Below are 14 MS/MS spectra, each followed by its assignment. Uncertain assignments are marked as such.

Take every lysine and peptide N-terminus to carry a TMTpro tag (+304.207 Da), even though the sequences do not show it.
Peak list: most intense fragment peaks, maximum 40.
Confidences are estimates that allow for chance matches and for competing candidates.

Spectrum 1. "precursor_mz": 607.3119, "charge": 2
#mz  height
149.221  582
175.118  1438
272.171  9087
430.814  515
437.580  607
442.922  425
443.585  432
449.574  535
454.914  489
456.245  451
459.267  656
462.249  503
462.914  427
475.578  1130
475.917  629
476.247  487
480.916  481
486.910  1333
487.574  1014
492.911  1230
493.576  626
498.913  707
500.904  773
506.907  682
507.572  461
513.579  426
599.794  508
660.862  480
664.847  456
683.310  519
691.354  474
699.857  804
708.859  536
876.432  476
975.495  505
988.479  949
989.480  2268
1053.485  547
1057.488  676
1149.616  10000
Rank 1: no confident match

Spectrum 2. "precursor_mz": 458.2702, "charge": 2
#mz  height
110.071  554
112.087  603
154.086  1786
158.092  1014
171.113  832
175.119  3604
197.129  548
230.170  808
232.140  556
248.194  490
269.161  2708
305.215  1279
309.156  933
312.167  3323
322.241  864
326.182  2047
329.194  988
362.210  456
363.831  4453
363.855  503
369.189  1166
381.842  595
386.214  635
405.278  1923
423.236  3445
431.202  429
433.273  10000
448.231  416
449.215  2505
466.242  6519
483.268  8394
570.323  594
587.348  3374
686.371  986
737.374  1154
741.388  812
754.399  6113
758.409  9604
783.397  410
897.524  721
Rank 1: APGGPGR
Confidence in the match: 35%
Not ruled out: AGPGPGR 30%; PAGGGPR 10%
Annotated peaks, assuming the first: 112.087 immonium R-NH3; 158.092 y1-NH3; 175.119 y1; 232.140 y2; 305.215 whole tag; 312.167 y3-NH3; 329.194 y3; 369.189 y4-NH3; 386.214 y4; 587.348 b4

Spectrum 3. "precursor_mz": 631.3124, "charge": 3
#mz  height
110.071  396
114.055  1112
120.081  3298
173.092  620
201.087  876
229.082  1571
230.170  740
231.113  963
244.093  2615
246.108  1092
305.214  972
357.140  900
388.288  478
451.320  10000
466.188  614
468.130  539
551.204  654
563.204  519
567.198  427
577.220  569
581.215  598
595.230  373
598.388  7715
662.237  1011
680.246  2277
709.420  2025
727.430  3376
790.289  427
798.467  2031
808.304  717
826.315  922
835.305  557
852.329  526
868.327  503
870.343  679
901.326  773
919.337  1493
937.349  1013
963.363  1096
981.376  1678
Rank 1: unknown

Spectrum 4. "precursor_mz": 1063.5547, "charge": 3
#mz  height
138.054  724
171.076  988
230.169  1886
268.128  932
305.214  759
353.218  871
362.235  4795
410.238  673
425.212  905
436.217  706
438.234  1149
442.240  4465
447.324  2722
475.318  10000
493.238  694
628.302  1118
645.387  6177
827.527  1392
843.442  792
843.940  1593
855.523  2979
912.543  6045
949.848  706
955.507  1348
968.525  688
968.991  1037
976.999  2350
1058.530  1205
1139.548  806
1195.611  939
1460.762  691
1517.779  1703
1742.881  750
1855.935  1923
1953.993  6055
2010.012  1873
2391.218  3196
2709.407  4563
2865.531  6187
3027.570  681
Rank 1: no confident match

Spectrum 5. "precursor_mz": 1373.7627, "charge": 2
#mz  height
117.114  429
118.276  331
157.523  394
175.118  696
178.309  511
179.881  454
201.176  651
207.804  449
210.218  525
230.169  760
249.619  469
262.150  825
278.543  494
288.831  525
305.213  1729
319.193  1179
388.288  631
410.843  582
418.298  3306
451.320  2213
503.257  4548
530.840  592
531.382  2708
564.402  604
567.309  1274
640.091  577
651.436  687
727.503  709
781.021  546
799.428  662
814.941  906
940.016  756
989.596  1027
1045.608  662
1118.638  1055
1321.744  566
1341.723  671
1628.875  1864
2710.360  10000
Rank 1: ILPVFDEPPNPTNVEESLK
Confidence in the match: 90%
Not ruled out: none in contention
Bond coverage: 8 of 18; From protein: Tropomodulin-3 (Tmod3, Q9JHJ0)
Annotated peaks: 305.213 whole tag; 418.298 b1; 451.320 y1; 531.382 b2; 564.402 y2; 651.436 y3; 727.503 b4; 814.941 y12++; 989.596 b6; 1118.638 b7; 1628.875 y12

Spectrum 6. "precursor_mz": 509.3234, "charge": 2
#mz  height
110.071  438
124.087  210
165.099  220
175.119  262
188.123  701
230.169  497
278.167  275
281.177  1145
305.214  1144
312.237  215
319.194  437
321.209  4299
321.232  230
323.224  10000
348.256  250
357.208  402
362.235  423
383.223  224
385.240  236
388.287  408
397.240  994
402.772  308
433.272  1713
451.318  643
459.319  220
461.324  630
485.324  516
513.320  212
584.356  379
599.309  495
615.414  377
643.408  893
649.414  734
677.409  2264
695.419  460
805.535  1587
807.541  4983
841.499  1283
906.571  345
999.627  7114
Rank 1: unidentified

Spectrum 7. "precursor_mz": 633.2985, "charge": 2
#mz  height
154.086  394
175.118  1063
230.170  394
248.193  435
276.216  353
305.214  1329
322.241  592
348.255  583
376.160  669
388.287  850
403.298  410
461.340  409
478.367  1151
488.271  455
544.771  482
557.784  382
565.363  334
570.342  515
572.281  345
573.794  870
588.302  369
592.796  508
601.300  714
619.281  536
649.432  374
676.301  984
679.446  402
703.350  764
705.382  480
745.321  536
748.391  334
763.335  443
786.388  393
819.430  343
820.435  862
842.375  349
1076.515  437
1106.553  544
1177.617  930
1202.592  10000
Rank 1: unassigned

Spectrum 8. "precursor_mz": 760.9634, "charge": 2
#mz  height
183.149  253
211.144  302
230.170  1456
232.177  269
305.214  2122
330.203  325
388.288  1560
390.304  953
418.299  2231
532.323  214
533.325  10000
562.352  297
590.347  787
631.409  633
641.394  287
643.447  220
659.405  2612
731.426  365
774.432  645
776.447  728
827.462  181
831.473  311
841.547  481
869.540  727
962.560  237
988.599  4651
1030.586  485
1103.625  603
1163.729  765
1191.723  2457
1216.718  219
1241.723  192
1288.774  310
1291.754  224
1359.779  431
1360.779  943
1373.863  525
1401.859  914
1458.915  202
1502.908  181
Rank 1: LDPEKPLT
Confidence in the match: 70%
Not ruled out: none in contention
Annotated peaks: 183.149 internal-PL-CO; 211.144 internal-PL; 305.214 whole tag; 330.203 y3; 390.304 a1; 418.299 b1; 533.325 b2; 562.352 internal-EK; 641.394 internal-PEK-H2O; 643.447 internal-KPL; 659.405 internal-PEK; 774.432 internal-DPEK; 869.540 internal-PEKPL; 988.599 y6; 1103.625 y7; 1163.729 a5; 1191.723 b5; 1288.774 b6; 1373.863 a7; 1401.859 b7

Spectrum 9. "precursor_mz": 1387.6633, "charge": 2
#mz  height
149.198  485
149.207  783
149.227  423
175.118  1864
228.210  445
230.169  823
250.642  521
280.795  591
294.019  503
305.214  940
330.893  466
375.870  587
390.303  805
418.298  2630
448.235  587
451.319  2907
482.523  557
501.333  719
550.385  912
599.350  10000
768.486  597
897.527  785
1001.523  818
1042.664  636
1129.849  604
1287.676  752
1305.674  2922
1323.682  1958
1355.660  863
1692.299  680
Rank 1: no peptide assigned

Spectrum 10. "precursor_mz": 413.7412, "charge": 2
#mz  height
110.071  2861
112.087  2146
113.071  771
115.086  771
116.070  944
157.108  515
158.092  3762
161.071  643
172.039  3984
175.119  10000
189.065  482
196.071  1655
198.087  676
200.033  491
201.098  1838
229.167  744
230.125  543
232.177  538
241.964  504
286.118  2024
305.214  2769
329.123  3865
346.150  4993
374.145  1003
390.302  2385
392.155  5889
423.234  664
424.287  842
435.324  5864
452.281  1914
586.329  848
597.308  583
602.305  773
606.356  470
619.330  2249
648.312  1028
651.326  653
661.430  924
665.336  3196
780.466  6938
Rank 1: none found

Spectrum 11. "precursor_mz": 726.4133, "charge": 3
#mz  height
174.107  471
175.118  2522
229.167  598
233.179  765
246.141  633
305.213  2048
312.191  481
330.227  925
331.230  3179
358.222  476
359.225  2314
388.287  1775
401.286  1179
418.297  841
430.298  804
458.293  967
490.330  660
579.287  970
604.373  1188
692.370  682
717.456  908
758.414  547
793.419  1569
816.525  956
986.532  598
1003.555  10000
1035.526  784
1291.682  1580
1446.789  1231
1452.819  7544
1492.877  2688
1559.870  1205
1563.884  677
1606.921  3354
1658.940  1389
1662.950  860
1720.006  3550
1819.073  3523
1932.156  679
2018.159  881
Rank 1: no reliable match

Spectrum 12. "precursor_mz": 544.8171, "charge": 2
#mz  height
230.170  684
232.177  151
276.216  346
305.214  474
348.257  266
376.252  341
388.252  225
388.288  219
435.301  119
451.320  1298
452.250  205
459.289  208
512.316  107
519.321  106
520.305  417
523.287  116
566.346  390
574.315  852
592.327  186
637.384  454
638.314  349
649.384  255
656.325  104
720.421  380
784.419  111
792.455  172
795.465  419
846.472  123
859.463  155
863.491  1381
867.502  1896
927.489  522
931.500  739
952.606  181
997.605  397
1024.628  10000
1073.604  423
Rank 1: unknown

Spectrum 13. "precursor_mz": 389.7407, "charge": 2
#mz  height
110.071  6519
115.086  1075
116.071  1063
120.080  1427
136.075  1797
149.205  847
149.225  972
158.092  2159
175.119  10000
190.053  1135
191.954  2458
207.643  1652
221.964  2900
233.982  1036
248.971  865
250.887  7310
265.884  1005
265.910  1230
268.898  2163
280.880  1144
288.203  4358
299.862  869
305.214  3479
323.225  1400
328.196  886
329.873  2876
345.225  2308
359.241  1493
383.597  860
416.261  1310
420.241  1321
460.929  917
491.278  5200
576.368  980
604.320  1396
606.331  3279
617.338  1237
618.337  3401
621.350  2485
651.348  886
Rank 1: not identified

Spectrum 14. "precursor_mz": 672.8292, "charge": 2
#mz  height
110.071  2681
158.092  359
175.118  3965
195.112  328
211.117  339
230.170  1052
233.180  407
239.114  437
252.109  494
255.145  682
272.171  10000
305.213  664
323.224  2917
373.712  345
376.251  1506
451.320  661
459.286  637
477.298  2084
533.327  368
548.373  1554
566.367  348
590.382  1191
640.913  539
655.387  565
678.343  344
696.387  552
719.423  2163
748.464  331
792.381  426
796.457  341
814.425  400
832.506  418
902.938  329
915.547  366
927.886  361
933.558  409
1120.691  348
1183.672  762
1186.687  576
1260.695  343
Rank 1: unidentified

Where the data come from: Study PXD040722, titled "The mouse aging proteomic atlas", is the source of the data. Origin (species): Mus musculus. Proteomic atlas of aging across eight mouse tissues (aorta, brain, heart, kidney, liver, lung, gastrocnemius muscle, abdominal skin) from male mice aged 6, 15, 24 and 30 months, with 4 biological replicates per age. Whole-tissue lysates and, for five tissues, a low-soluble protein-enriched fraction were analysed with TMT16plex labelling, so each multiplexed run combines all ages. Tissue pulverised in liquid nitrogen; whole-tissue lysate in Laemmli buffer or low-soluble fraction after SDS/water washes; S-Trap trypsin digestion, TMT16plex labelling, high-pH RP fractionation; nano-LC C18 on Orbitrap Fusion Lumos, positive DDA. Enzyme: trypsin. MS/MS acquired on Orbitrap Fusion Lumos.